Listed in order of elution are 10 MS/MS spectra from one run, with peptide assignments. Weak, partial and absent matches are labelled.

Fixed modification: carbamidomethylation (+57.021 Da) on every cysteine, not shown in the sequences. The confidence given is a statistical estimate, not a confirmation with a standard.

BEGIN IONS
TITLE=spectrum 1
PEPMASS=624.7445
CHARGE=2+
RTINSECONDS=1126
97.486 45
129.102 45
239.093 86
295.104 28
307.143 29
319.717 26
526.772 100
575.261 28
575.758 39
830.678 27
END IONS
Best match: KCCDYNTCK
ID confidence: 0.60
Identified fragments: 129.102 [y1-H2O] | 307.143 [y2]

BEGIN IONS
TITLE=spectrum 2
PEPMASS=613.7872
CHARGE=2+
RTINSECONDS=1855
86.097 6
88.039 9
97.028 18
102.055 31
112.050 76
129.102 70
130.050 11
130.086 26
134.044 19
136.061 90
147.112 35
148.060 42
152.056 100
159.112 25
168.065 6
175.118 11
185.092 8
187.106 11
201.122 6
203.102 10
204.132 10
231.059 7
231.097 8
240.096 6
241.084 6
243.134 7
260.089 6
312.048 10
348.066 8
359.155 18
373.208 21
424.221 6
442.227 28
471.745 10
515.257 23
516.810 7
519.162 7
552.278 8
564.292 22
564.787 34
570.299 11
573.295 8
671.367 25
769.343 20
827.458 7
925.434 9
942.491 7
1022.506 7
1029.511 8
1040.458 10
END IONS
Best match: VSDGVTKS(ph)PEK
ID confidence: 0.98
Identified fragments: 129.102 [y1-H2O] | 147.112 [y1] | 564.787 [prec-H3PO4++] | 102.055 [imm(E)] | 442.227 [y4-H3PO4] | 130.086 [y1-NH3] | 159.112 [a2] | 671.367 [y6-H3PO4] | 515.257 [y10-H3PO4++] | 373.208 [y3] | 769.343 [y6] | 359.155 [b4] | 187.106 [b2] | 471.745 [y9-H3PO4++] | 1040.458 [y9] | 925.434 [y8] | 88.039 [imm(D)] | 1029.511 [y10-H3PO4] | 942.491 [y9-H3PO4] | 827.458 [y8-H3PO4]

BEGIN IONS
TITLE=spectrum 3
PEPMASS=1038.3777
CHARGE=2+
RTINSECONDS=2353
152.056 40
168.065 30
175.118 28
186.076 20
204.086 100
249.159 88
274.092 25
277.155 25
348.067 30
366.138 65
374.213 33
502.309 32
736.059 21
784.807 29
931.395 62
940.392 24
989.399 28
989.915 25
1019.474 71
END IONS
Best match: IYSS(ph)DS(ph)DEGSEEDKAQR
ID confidence: 0.35
Also possible: IYS(ph)SDS(ph)DEGSEEDKAQR - 0.30; IYS(ph)S(ph)DSDEGSEEDKAQR - 0.20
The doubt is over which residue is modified.
Identified fragments for the leading candidate: 249.159 [a2] | 1019.474 [y9] | 374.213 [y3] | 502.309 [y4] | 175.118 [y1] | 989.399 [prec-H3PO4++] | 277.155 [b2]

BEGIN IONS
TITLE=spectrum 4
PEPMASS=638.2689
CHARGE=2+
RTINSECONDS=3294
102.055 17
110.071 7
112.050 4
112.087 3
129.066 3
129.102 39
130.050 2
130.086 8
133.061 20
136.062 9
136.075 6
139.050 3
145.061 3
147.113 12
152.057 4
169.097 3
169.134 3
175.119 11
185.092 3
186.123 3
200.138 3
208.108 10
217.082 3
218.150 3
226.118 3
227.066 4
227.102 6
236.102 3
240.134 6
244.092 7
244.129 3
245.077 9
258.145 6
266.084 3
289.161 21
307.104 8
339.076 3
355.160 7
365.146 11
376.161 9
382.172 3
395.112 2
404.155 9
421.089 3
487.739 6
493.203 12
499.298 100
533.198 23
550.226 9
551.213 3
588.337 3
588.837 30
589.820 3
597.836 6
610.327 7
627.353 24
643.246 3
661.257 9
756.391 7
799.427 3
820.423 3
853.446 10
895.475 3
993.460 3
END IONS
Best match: (pyro)-QGSS(ph)PEQPLGGR
ID confidence: 0.80
Also possible: (pyro)-QGS(ph)SPEQPLGGR - 0.10
The doubt is over which residue is modified.
Identified fragments for the leading candidate: 499.298 [y5] | 627.353 [y6] | 289.161 [y3] | 102.055 [imm(E)] | 175.119 [y1] | 853.446 [y8] | 756.391 [y7] | 610.327 [y6-NH3] | 355.160 [internal-PEQ] | 112.087 [imm(R-NH3)] | 551.213 [b6-H3PO4]

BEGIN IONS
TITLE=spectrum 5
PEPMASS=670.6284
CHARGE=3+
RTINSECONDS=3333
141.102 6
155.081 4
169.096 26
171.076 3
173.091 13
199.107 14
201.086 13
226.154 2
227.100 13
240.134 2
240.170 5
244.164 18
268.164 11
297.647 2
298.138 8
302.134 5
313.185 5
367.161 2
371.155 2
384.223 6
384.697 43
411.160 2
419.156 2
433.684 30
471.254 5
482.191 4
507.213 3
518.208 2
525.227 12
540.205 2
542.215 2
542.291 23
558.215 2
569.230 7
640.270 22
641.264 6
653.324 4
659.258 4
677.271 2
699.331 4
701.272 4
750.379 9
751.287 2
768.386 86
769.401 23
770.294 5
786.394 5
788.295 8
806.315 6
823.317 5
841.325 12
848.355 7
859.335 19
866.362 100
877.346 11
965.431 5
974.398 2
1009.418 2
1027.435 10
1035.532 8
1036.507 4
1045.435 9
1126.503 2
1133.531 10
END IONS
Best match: AETSEGSGSAPAVPEASAS(ph)PK
ID confidence: 0.99
Identified fragments: 866.362 [y8] | 768.386 [y8-H3PO4] | 384.697 [y8-H3PO4++] | 433.684 [y8++] | 169.096 [internal-AP] | 542.291 [y6-H3PO4] | 640.270 [y6] | 859.335 [b10-H2O] | 244.164 [y2] | 199.107 [internal-PE-CO] | 227.100 [internal-PE] | 201.086 [b2] | 173.091 [a2] | 268.164 [internal-PAV] | 877.346 [b10] | 1027.435 [b12-H2O] | 1133.531 [y11] | 1045.435 [b12] | 1035.532 [y11-H3PO4] | 788.295 [b9-H2O] | 298.138 [internal-PEA] | 848.355 [y8-H2O] | 569.230 [y5] | 141.102 [internal-AP-CO] | 806.315 [b9] | 384.223 [y4-H3PO4] | 302.134 [b3] | 313.185 [y3-H3PO4] | 965.431 [y9] | 471.254 [y5-H3PO4] | 701.272 [b8-H2O] | 518.208 [b5] | 371.155 [b4-H2O] | 226.154 [y2-H2O] | 240.134 [internal-APA] | 974.398 [b11] | 1126.503 [b13-H2O] | 411.160 [y3]

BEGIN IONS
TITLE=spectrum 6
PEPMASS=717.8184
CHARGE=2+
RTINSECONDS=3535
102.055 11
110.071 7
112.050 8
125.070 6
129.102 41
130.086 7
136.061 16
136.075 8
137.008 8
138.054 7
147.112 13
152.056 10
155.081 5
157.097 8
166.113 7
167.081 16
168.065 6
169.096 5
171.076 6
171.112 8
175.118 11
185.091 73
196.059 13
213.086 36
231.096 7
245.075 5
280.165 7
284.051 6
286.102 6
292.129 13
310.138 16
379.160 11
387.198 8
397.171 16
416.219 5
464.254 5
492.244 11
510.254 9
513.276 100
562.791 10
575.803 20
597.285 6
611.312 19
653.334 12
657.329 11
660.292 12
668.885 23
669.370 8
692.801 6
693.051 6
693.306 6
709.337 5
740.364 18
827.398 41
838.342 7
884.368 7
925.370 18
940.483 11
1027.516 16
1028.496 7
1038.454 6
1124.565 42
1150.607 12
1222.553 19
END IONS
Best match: DPPSLSSAS(ph)PPGSR
ID confidence: 0.95
Identified fragments: 513.276 [y5] | 185.091 [a2] | 1124.565 [y12-H3PO4] | 827.398 [y9-H3PO4] | 213.086 [b2] | 1222.553 [y12] | 611.312 [y13-H3PO4++] | 925.370 [y9] | 740.364 [y8-H3PO4] | 397.171 [b4] | 310.138 [b3] | 1027.516 [y11-H3PO4] | 292.129 [b3-H2O] | 653.334 [y7-H3PO4] | 940.483 [y10-H3PO4] | 379.160 [b4-H2O] | 175.118 [y1] | 492.244 [b5-H2O] | 562.791 [y12-H3PO4++] | 510.254 [b5] | 838.342 [y8] | 1038.454 [y10] | 597.285 [b6] | 155.081 [internal-PG] | 416.219 [y4]

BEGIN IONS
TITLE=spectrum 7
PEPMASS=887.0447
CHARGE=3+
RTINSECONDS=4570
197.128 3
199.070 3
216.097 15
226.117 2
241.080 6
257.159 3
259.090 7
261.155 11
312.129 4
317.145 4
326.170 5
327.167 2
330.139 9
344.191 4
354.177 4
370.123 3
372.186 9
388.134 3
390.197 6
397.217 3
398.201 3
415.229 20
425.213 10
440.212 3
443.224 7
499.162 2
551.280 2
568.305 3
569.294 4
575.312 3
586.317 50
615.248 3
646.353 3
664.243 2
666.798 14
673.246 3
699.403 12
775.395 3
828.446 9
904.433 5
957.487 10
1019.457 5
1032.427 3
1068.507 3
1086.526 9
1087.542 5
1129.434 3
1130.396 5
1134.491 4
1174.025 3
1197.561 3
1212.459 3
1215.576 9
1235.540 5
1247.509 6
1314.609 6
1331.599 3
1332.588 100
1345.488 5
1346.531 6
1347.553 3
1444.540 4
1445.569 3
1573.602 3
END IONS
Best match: SQTT(ph)TGRDSDTDVEEEELPVENK
ID confidence: 0.35
Also possible: SQTTTGRDS(ph)DTDVEEEELPVENK - 0.30; SQTTT(ph)GRDSDTDVEEEELPVENK - 0.20; SQTTTGRDSDT(ph)DVEEEELPVENK - 0.10
The doubt is over which residue is modified.
Identified fragments for the leading candidate: 586.317 [y5] | 216.097 [b2] | 699.403 [y6] | 261.155 [y2] | 957.487 [y8] | 372.186 [y3-H2O] | 1215.576 [y10] | 1086.526 [y9] | 828.446 [y7] | 390.197 [y3] | 1247.509 [b12-H3PO4] | 326.170 [internal-PVE] | 1345.488 [b12] | 569.294 [y5-NH3] | 317.145 [b3] | 1573.602 [b14] | 388.134 [internal-EEE] | 673.246 [b12++] | 1197.561 [y10-H2O] | 199.070 [b2-NH3] | 568.305 [y5-H2O] | 370.123 [internal-EEE-H2O] | 440.212 [internal-PVEN] | 1068.507 [y9-H2O] | 1212.459 [b11-H2O] | 664.243 [b12-H2O++]

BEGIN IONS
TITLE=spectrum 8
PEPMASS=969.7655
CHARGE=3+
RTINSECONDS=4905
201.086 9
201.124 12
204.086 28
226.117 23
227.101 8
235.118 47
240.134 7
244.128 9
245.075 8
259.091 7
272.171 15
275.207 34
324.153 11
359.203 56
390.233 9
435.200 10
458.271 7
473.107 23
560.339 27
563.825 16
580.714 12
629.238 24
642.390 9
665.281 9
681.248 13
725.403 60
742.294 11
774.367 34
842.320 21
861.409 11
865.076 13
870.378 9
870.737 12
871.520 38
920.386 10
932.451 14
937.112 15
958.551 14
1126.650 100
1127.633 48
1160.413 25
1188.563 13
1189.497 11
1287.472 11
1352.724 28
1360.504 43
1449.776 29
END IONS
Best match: AEPHSEDDSHDAS(ph)PPEPASPTIGLDKK
ID confidence: 0.60
Also possible: AEPHS(ph)EDDSHDASPPEPASPTIGLDKK - 0.15; AEPHSEDDS(ph)HDASPPEPASPTIGLDKK - 0.10
The doubt is over which residue is modified.
Identified fragments for the leading candidate: 1126.650 [y11] | 725.403 [y14++] | 235.118 [internal-PH] | 1360.504 [b13-H3PO4] | 871.520 [y8] | 275.207 [y2] | 1449.776 [y14] | 1352.724 [y13] | 560.339 [y5] | 842.320 [b16-H3PO4++] | 563.825 [y11++] | 958.551 [y9] | 681.248 [internal-PHSEDD] | 324.153 [internal-PPE] | 435.200 [b4] | 244.128 [internal-DK] | 390.233 [y3] | 201.086 [b2] | 227.101 [internal-EP] | 245.075 [internal-ED]

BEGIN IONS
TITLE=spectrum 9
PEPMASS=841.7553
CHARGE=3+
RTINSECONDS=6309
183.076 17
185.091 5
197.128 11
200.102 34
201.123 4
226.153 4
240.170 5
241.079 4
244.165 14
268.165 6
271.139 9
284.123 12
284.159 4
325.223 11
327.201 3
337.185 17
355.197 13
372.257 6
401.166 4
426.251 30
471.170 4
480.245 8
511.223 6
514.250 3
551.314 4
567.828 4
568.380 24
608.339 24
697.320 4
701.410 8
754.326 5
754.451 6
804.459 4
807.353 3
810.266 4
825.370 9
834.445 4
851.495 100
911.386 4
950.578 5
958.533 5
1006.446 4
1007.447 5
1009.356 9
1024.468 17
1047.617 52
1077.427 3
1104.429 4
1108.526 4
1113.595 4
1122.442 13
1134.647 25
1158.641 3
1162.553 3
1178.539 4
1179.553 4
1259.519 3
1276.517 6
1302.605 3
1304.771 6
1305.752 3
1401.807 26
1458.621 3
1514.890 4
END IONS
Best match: AQAGGGS(ph)PTSDLPGLSPVPGEPVKPK
ID confidence: 0.85
Also possible: AQAGGGSPTS(ph)DLPGLSPVPGEPVKPK - 0.10; AQAGGGSPT(ph)SDLPGLSPVPGEPVKPK - 0.05
The doubt is over which residue is modified.
Identified fragments for the leading candidate: 851.495 [y8] | 1047.617 [y10] | 200.102 [b2] | 426.251 [y8++] | 1401.807 [y14] | 1134.647 [y11] | 568.380 [y5] | 608.339 [internal-PGEPVK] | 183.076 [b2-NH3] | 1024.468 [b12-H3PO4] | 244.165 [y2] | 1122.442 [b12] | 355.197 [internal-PGLS] | 284.123 [internal-PGE] | 325.223 [internal-PVK] | 197.128 [internal-PV] | 271.139 [b3] | 1009.356 [b11] | 480.245 [internal-PVPGE] | 701.410 [y14++] | 511.223 [b7-H3PO4] | 372.257 [y3] | 268.165 [internal-LPG] | 1276.517 [b14] | 185.091 [internal-SP] | 1113.595 [y24-H3PO4++] | 567.828 [y11++] | 226.153 [y2-H2O] | 284.159 [internal-SPV] | 911.386 [b11-H3PO4] | 1514.890 [y15] | 551.314 [internal-PGLSPV] | 201.123 [internal-LS] | 401.166 [internal-PTSD] | 1178.539 [b14-H3PO4] | 1104.429 [b12-H2O] | 514.250 [internal-PTSDL] | 1458.621 [b16-H2O]

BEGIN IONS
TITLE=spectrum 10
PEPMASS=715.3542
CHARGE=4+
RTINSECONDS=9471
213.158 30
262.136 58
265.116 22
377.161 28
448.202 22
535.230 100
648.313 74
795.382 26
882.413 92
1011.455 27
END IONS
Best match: VLSPLRS(ph)PPLIGSESAYESFLSADDK
ID confidence: 0.45
Also possible: VLS(ph)PLRSPPLIGSESAYESFLSADDK - 0.35; VLSPLRSPPLIGSES(ph)AYESFLSADDK - 0.05; VLSPLRSPPLIGS(ph)ESAYESFLSADDK - 0.05
The doubt is over which residue is modified.
Identified fragments for the leading candidate: 535.230 [y5] | 882.413 [y8] | 648.313 [y6] | 262.136 [y2] | 213.158 [b2] | 377.161 [y3] | 1011.455 [y9] | 795.382 [y7] | 448.202 [y4]

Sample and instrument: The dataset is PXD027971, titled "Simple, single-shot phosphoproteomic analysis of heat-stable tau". The study covers Macaca mulatta and Rattus norvegicus. The sample: material: dorsolateral prefrontal cortex; time: 19.5 years of age; age group: aged, low tau phosphorylation; extract: heat-stable fraction, TiO2 phosphopeptide enrichment. Proteins were subjected to digestion with trypsin. The measurements were made on Q Exactive.